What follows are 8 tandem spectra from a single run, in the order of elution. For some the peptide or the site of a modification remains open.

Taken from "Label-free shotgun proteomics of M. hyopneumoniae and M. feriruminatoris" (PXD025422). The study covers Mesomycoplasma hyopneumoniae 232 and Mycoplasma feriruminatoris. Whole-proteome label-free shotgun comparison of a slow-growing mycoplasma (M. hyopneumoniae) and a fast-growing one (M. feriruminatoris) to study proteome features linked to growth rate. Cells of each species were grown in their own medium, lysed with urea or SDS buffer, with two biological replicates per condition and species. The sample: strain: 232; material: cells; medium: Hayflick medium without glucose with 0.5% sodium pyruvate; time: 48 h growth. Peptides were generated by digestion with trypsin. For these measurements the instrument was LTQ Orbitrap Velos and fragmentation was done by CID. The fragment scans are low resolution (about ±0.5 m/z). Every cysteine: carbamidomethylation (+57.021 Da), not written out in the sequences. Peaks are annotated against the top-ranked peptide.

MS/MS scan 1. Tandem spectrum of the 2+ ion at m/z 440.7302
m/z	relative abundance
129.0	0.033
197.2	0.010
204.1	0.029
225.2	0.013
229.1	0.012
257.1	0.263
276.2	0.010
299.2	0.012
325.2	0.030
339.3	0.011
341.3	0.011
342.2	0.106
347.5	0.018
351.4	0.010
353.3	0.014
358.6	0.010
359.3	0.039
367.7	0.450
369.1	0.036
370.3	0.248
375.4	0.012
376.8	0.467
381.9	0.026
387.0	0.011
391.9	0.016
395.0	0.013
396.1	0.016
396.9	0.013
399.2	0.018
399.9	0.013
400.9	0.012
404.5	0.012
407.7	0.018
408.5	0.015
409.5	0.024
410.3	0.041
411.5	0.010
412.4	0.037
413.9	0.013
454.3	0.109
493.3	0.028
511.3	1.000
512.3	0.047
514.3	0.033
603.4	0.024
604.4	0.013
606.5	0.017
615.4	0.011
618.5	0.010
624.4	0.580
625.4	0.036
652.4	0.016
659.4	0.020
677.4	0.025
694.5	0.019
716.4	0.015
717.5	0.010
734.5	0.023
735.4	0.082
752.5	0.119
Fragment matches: 129.0 b(2) | 204.1 y(2) | 257.1 b(3) | 342.2 a(4) | 367.7 y(7)-H2O^2 | 370.3 b(4) | 376.8 y(7)^2 | 410.3 b(5)-NH3 | 411.5 b(5)-NH3 M+1 | 412.4 y(8)^2 | 454.3 y(4) | 493.3 y(5)-H2O | 511.3 y(5) | 512.3 y(5) M+1 | 514.3 b(6) | 624.4 y(6) | 625.4 y(6) M+1 | 659.4 b(7)-H2O | 677.4 b(7) | 735.4 y(7)-NH3 | 752.5 y(7)
Interpretation: GAQIGSYGK
Estimated probability: 99%
Alternatives: n/a
Modified residues: none | Chemical formula: C38H61N11O13 | Share of listed intensity explained: 86% | Bond coverage: 7 of 8 | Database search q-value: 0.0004 | Protein's organism: Mesomycoplasma hyopneumoniae | Measured neutral mass: 879.446 Da | Cleavage: one end was not made by the enzyme | Residues whose order the peaks leave open: G8-K9

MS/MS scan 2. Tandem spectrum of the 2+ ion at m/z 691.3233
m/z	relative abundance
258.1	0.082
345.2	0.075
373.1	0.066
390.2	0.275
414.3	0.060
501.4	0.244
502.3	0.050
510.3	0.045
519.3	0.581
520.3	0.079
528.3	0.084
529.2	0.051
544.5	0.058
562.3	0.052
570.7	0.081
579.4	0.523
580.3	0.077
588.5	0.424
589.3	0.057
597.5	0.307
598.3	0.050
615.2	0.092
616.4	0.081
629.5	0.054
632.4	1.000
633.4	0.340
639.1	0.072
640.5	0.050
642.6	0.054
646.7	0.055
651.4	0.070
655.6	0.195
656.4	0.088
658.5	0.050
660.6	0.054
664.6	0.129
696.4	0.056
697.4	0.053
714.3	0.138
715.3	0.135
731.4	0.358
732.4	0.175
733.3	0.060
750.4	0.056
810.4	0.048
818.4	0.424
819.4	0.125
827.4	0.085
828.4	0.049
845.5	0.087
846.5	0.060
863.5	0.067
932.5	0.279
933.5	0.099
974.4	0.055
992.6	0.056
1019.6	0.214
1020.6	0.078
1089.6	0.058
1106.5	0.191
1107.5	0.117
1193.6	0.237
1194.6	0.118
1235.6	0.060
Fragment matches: 258.1 b(3)-H2O or y(2)-H2O | 345.2 b(4)-H2O | 373.1 y(3)-NH3 | 390.2 y(3) | 501.4 y(9)-H2O^2 or y(4)-H2O | 510.3 y(9)^2 | 519.3 y(4) | 520.3 y(4) M+1 | 588.5 y(11)-H2O^2 | 597.5 y(11)^2 | 615.2 y(5)-NH3 | 632.4 y(5) | 633.4 y(5) M+1 | 651.4 b(7) | 731.4 y(6) | 732.4 y(6) M+1 | 750.4 b(8) | 818.4 y(7) | 819.4 y(7) M+1 | 845.5 b(9)-H2O | 863.5 b(9) | 932.5 y(8) | 933.5 y(8) M+1 | 974.4 b(10)-H2O | 992.6 b(10) | 1019.6 y(9) | 1020.6 y(9) M+1 | 1106.5 y(10) or b(11) | 1193.6 y(11) | 1194.6 y(11) M+1 | 1235.6 b(12)
Interpretation: STSSSNSVLENEK
Estimated probability: 99%
Alternatives: n/a
Modified residues: none | Chemical formula: C54H92N16O26 | Share of listed intensity explained: 69% | Bond coverage: 9 of 12 | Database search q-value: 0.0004 | Protein's organism: Mesomycoplasma hyopneumoniae | Measured neutral mass: 1380.632 Da | Cleavage: one end was not made by the enzyme | Residues whose order the peaks leave open: S1-T2, N11-E12

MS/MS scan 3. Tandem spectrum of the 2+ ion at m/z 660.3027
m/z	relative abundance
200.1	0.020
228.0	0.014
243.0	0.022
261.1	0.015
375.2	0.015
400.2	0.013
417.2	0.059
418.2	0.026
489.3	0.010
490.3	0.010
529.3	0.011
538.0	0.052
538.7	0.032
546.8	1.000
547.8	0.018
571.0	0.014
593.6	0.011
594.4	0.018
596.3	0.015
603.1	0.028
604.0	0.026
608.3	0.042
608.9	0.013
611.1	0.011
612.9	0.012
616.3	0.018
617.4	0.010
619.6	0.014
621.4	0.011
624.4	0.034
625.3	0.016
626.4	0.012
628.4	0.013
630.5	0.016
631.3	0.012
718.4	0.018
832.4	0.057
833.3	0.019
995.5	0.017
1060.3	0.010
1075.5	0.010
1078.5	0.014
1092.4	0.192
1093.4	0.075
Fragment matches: 243.0 y(2)-H2O | 546.8 y(9)^2 | 832.4 y(7) | 833.3 y(7) M+1 | 1092.4 y(9) | 1093.4 y(9) M+1
Interpretation: NLPYNNN[+0.9840]NNNK
Estimated probability: 40%
Alternatives: NLPYNNNN[+0.9840]NNK (40%); NLPYNN[+0.9840]NNNNK (10%); NLPYNNNNN[+0.9840]NK (5%)
The fragments leave the site open.
Protein's organism: Mesomycoplasma hyopneumoniae | Measured neutral mass: 1318.591 Da

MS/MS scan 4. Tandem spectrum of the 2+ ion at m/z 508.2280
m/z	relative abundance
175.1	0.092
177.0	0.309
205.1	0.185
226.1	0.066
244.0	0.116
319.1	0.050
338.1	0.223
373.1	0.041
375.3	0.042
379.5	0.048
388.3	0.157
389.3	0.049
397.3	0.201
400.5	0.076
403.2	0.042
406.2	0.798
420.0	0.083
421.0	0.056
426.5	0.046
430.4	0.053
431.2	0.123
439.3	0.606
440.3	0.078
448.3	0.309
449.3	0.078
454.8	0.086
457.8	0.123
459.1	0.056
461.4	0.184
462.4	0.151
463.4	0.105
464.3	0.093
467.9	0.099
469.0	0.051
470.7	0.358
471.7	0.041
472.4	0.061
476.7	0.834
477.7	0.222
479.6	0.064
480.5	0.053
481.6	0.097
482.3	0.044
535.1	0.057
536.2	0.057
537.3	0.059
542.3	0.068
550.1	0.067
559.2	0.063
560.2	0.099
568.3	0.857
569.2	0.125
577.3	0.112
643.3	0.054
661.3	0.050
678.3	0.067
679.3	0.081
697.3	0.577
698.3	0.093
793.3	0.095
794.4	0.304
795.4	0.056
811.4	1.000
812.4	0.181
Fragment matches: 175.1 y(1) | 177.0 a(2) | 205.1 b(2) | 319.1 b(3) | 338.1 y(2) | 397.3 y(6)-H2O^2 | 406.2 y(6)^2 | 431.2 b(4)-NH3 | 439.3 y(3) | 440.3 y(3) M+1 | 448.3 b(4) | 449.3 b(4) M+1 | 559.2 b(5)-H2O | 560.2 b(5)-NH3 | 568.3 y(4) | 569.2 y(4) M+1 | 577.3 b(5) | 661.3 b(6)-NH3 | 678.3 b(6) | 679.3 y(5)-H2O | 697.3 y(5) | 698.3 y(5) M+1 | 793.3 y(6)-H2O | 811.4 y(6) | 812.4 y(6) M+1
Interpretation: GFNEETYR
Estimated probability: 99%
Alternatives: n/a
Modified residues: none | Chemical formula: C44H62N12O16 | Share of listed intensity explained: 60% | Bond coverage: 6 of 7 | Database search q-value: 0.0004 | Protein's organism: Mesomycoplasma hyopneumoniae | Measured neutral mass: 1014.441 Da | Cleavage: one end was not made by the enzyme | Residues whose order the peaks leave open: G1-F2

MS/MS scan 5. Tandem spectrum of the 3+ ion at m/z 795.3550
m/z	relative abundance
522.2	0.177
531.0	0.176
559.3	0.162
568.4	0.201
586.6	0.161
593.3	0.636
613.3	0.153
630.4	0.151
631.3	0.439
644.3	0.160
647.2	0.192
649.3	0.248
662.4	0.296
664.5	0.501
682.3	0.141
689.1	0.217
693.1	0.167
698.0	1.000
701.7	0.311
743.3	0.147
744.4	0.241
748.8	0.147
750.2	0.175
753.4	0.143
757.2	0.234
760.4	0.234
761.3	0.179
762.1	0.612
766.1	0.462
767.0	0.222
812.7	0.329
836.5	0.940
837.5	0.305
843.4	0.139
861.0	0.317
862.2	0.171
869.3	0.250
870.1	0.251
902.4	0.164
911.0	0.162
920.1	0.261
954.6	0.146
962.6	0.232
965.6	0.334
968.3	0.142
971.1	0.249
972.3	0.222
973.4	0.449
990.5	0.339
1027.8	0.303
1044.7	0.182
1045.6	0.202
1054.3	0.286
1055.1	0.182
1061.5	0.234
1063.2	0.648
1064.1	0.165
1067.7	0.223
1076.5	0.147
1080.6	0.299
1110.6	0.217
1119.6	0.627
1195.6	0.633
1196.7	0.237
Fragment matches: 647.2 b(6) | 662.4 y(12)^2 | 664.5 y(6) | 698.0 y(13)^2 | 743.3 b(7)-H2O | 744.4 b(7)-NH3 | 762.1 y(14)^2 | 766.1 b(14)-H2O^2 | 812.7 y(15)^2 | 836.5 y(8) | 837.5 y(8) M+1 | 861.0 b(16)^2 | 920.1 y(17)^2 | 965.6 y(9) | 971.1 b(18)^2 | 973.4 b(9)-NH3 | 990.5 b(9) | 1027.8 b(19)^2 | 1061.5 b(10) | 1063.2 b(20)^2 | 1080.6 y(10) | 1119.6 b(21)^2 | 1195.6 y(11) | 1196.7 y(11) M+1
Interpretation: N[+0.9840]TTNNTNTQAQDDEGDGYLALK
Estimated probability: 45%
Alternatives: NTTN[+0.9840]NTNTQAQDDEGDGYLALK (25%); NTTNN[+0.9840]TNTQAQDDEGDGYLALK (20%); NTTNNTN[+0.9840]TQAQDDEGDGYLALK (5%)
The fragments leave the site open.
Protein's organism: Mesomycoplasma hyopneumoniae | Measured neutral mass: 2383.043 Da

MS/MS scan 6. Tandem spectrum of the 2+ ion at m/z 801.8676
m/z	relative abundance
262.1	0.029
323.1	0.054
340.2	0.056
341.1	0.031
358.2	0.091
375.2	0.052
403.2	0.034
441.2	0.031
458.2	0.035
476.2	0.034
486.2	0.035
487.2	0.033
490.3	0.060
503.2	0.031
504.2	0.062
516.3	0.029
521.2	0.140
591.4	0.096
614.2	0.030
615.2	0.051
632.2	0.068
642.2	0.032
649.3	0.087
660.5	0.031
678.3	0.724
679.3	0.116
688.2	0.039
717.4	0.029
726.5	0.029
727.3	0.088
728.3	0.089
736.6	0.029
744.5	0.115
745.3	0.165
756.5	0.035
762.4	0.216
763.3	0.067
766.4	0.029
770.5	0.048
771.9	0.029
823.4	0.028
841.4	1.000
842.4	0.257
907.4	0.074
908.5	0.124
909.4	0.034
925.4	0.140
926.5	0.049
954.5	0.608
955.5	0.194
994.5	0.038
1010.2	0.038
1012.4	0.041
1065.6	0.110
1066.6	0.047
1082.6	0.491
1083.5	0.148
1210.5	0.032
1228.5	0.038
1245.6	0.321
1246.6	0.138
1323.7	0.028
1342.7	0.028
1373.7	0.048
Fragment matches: 262.1 y(2) | 340.2 b(3)-H2O | 358.2 b(3) | 375.2 y(3) | 490.3 y(4) | 503.2 b(4)-H2O | 504.2 b(4)-NH3 | 521.2 b(4) | 591.4 y(5) | 632.2 b(5)-NH3 | 649.3 b(5) | 678.3 y(6) | 679.3 y(6) M+1 | 744.5 y(12)^2 | 745.3 b(6)-NH3 | 762.4 b(6) | 763.3 b(6) M+1 | 823.4 y(7)-H2O | 841.4 y(7) | 842.4 y(7) M+1 | 907.4 b(7)-H2O | 908.5 b(7)-NH3 | 909.4 b(7)-NH3 M+1 | 925.4 b(7) | 926.5 b(7) M+1 | 954.5 y(8) | 955.5 y(8) M+1 | 994.5 b(8)-H2O | 1012.4 b(8) | 1065.6 y(9)-NH3 | 1066.6 y(9)-NH3 M+1 | 1082.6 y(9) | 1083.5 y(9) M+1 | 1210.5 b(10)-H2O | 1228.5 b(10) | 1245.6 y(10) | 1246.6 y(10) M+1 | 1323.7 b(11)-H2O | 1373.7 y(11)
Interpretation: N[+0.9840]NQYQIYSTDIDK
Estimated probability: 60%
Alternatives: NN[+0.9840]QYQIYSTDIDK (35%)
The fragments leave the site open.
Protein's organism: Mesomycoplasma hyopneumoniae | Measured neutral mass: 1601.721 Da

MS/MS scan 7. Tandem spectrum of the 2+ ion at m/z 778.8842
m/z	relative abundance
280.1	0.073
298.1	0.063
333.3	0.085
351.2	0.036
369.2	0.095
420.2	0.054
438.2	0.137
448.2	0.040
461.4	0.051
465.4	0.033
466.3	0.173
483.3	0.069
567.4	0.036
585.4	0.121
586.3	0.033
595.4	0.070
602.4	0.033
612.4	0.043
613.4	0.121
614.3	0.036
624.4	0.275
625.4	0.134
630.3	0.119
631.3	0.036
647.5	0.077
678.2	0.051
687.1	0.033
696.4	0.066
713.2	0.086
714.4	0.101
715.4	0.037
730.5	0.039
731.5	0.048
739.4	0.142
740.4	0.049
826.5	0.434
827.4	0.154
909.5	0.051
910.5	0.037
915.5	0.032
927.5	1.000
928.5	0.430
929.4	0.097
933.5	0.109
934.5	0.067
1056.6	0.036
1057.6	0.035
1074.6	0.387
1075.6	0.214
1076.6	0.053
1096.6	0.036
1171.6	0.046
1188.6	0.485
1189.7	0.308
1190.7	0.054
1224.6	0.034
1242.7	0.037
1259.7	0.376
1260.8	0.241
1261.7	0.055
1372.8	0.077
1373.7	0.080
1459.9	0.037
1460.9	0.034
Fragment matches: 280.1 b(3)-H2O | 298.1 b(3) | 333.3 y(3) | 351.2 b(4)-H2O | 369.2 b(4) | 461.4 y(4) | 466.3 b(5)-NH3 | 483.3 b(5) | 602.4 a(6) | 612.4 b(6)-H2O | 613.4 b(6)-NH3 | 614.3 b(6)-NH3 M+1 | 624.4 y(5) | 625.4 y(5) M+1 | 630.3 b(6) or y(11)^2 | 687.1 y(12)^2 | 714.4 b(7)-NH3 | 715.4 b(7)-NH3 M+1 | 730.5 y(13)^2 | 731.5 b(7) | 739.4 y(6) | 740.4 y(6) M+1 | 826.5 y(7) | 827.4 y(7) M+1 | 909.5 y(8)-H2O | 915.5 b(9)-H2O | 927.5 y(8) | 928.5 y(8) M+1 | 933.5 b(9) | 934.5 b(9) M+1 | 1056.6 y(9)-H2O | 1074.6 y(9) | 1075.6 y(9) M+1 | 1096.6 b(10) | 1171.6 y(10)-NH3 | 1188.6 y(10) | 1189.7 y(10) M+1 | 1224.6 b(11) | 1242.7 y(11)-NH3 | 1259.7 y(11) | 1260.8 y(11) M+1 | 1372.8 y(12) | 1373.7 y(12) M+1 | 1459.9 y(13) | 1460.9 y(13) M+1
Interpretation: PSIANFTSDYQSVK
Estimated probability: 99%
Alternatives: n/a
Modified residues: none | Chemical formula: C69H105N17O24 | Share of listed intensity explained: 85% | Bond coverage: 11 of 13 | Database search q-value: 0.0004 | Protein's organism: Mesomycoplasma hyopneumoniae | Measured neutral mass: 1555.754 Da | Residues whose order the peaks leave open: S12-K14

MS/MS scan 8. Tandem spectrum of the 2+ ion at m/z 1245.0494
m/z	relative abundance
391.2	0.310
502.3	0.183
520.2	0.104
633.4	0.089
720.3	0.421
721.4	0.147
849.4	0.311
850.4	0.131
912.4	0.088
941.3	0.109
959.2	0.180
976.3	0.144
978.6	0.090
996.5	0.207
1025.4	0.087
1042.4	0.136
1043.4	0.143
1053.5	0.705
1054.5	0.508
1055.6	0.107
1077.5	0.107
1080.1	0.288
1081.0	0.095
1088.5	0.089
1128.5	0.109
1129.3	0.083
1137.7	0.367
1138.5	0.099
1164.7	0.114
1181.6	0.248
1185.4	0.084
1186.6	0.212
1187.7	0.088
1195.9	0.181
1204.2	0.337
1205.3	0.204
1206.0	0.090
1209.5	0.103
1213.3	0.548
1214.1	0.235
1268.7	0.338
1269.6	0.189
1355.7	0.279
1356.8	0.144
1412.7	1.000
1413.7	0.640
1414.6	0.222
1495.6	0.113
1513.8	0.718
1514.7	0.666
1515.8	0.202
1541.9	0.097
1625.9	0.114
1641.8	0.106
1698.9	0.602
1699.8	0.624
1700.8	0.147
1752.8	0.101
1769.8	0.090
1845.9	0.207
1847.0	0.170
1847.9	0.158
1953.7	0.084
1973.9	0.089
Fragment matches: 391.2 y(3) | 502.3 y(4)-H2O | 633.4 y(5) | 720.3 y(6) | 721.4 y(6) M+1 | 849.4 y(7) | 850.4 y(7) M+1 | 976.3 b(9) | 978.6 y(8)-H2O or y(18)-H2O^2 | 996.5 y(8) | 1053.5 y(9) | 1054.5 y(9) M+1 | 1077.5 b(10) | 1080.1 y(20)^2 | 1137.7 y(21)^2 | 1181.6 y(10) | 1268.7 y(11) | 1269.6 y(11) M+1 | 1355.7 y(12) | 1356.8 y(12) M+1 | 1412.7 y(13) | 1413.7 y(13) M+1 | 1513.8 y(14) | 1514.7 y(14) M+1 | 1641.8 y(15) | 1698.9 y(16) | 1699.8 y(16) M+1 | 1769.8 b(17) | 1845.9 y(17) | 1847.0 y(17) M+1 | 1973.9 y(18)
Interpretation: TNN[+0.9840]GQQM[+15.9949]GQTGSSQGFESLEPFK
Estimated probability: 90%
Alternatives: n/a
Modified residues: deamidation on N3 and oxidation on M7 | Chemical formula: C103H157N29O41S | Share of listed intensity explained: 68% | Bond coverage: 17 of 22 | Protein's organism: Mesomycoplasma hyopneumoniae | Measured neutral mass: 2488.084 Da | Residues whose order the peaks leave open: T1-N2, G4-Q5, L19-E20, P21-K23